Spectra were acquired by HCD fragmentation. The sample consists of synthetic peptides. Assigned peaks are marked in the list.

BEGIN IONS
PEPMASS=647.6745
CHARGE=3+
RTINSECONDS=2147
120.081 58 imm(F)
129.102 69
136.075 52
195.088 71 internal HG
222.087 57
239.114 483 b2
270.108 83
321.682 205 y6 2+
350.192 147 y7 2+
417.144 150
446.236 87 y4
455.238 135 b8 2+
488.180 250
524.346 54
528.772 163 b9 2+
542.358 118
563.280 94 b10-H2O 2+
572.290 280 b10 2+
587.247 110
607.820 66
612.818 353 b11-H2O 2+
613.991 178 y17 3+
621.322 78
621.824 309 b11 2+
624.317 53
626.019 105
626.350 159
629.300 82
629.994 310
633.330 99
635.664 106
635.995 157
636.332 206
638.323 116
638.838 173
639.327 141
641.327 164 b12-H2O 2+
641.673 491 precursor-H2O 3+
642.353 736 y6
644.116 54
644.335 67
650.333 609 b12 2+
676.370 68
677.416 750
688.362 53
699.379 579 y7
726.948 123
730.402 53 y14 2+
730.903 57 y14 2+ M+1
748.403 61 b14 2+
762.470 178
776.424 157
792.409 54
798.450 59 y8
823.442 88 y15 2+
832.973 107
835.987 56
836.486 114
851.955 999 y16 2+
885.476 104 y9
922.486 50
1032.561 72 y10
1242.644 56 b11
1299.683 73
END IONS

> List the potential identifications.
{"THGWSRAIFSVGPVSPSR": "99%"}